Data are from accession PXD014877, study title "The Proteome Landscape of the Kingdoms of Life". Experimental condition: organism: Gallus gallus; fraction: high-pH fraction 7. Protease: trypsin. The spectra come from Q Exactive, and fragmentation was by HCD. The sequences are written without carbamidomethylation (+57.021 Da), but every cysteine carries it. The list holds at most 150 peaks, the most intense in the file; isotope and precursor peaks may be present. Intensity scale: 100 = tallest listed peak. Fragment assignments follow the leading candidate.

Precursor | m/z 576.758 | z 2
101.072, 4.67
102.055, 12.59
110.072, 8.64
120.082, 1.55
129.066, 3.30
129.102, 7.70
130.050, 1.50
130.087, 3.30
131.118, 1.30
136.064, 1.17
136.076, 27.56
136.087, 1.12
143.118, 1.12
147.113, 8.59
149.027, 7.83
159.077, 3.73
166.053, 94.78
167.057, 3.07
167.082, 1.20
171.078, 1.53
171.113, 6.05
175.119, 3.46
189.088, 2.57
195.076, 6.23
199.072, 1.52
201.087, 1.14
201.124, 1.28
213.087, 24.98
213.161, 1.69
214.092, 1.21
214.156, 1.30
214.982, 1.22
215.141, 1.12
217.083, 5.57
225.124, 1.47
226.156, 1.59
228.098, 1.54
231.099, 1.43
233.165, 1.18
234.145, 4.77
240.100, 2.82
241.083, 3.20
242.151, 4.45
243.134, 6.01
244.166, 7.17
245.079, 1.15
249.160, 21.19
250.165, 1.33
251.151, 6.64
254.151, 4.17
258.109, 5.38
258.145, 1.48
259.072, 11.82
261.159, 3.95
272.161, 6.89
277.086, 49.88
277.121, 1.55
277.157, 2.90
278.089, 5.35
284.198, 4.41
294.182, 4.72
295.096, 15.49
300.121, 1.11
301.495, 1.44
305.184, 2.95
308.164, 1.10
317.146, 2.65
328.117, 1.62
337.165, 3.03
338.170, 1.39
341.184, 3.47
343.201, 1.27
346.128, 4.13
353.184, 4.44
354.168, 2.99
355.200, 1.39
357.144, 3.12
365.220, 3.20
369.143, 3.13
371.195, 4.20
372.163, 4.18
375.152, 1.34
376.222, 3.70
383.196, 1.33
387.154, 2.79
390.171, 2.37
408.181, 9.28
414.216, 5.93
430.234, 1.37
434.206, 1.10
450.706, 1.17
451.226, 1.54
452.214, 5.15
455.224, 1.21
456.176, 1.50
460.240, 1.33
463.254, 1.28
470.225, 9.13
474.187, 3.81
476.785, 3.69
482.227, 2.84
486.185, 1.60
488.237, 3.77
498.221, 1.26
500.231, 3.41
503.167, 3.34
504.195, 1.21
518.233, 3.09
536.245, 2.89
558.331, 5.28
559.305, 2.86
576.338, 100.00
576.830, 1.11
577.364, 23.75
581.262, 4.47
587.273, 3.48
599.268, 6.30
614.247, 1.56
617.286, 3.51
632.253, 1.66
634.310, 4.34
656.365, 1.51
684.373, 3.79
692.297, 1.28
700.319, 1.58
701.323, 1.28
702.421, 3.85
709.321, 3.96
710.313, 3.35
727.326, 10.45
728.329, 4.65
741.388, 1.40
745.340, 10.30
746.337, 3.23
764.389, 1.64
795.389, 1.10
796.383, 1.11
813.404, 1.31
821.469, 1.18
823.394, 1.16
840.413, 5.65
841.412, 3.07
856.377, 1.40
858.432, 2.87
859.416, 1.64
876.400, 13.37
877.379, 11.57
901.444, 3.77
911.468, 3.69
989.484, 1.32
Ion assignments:
  166.05 y1 +M(+15.99)
  295.10 y2 +E
  408.18 y3 +L
  536.25 y4 +Q
  171.11 b2 +LG
  272.16 b3 +T
  488.24 b5 +SE
  617.29 b6 +E
  745.34 b7 +Q
  858.43 b8 +L
  231.10 y2-CH4SO
  277.09 y2-H2O
  390.17 y3-H2O
  518.23 y4-H2O
  254.15 b3-H2O
  341.18 b4-H2O
  470.23 b5-H2O
  599.27 b6-H2O
  727.33 b7-H2O
  840.41 b8-H2O
  143.12 a2
  244.17 a3
  460.24 a5
  159.08 internal-GT
  171.08 internal-TS-H2O
  189.09 internal-TS
  199.07 internal-SE-H2O
  214.16 internal-QL-CO
  215.14 internal-LE-CO
  217.08 internal-SE
  225.12 internal-LE-H2O
  240.10 internal-EQ-H2O
  242.15 internal-QL
  243.13 internal-LE
  258.11 internal-EQ
  328.12 internal-SEE-H2O
  346.13 internal-SEE
  353.18 internal-EQL-H2O
  369.14 internal-EEQ-H2O
  371.20 internal-EQL
  375.15 internal-GTSE
  387.15 internal-EEQ
  474.19 internal-SEEQ
  101.07 Imm-Q
  102.06 Imm-E
  167.06 y1 iso1
  278.09 y2-H2O iso1
  728.33 b7-H2O iso1
  746.34 b7 iso1
  841.41 b8-H2O iso1
Top hit: LGTSEEQLEM(+15.99) (confidence 0.99)
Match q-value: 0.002
Source protein: GCN1 activator of EIF2AK4 (GCN1, A0A8V0ZCN4)
Precursor neutral mass: 1151.501 Da
Stretches of unproven order: L1-G2, S4-E5